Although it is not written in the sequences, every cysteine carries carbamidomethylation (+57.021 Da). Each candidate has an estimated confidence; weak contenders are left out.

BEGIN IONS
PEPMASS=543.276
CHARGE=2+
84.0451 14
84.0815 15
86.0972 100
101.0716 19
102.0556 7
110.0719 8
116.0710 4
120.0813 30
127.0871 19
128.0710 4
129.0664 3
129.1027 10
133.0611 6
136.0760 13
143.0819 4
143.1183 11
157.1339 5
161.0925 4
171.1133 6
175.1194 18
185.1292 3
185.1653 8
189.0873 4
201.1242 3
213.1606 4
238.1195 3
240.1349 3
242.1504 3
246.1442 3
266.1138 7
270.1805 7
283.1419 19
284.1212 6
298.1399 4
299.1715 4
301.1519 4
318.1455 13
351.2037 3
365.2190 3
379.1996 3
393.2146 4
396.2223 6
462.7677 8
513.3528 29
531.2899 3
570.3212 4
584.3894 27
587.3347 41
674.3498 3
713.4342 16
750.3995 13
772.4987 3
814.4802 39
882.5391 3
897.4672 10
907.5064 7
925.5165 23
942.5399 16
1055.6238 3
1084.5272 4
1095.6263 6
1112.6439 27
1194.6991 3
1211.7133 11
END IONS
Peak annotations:
y1+ 175.1194
y5+ 587.3347
y6+ 750.3995
y7+ 897.4672
b2+ 189.0873
b3-H2O+ 318.1455
a2+ 161.0925
imm L/I 86.0972
imm F 120.0813
imm Y 136.0760
First choice: STFYPLMAR, probability 0.98
Modified residues: none; Monoisotopic mass: 1084.5376 Da; Matched intensity: 34%; Bonds covered: 4 of 8; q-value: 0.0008

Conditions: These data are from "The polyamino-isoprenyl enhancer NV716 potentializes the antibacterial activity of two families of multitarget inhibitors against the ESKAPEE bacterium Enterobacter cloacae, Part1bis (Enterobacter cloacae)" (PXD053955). The specimen is from Enterobacter cloacae. Conditions of this sample: strain: ATCC 23355; material: cell lysate; extract: streptavidin enrichment of click-labelled proteins. The peptides come from proteins digested with trypsin. Mass spectrometer used: Q Exactive Plus. The software merged each recognised isotope cluster into one peak at charge 1.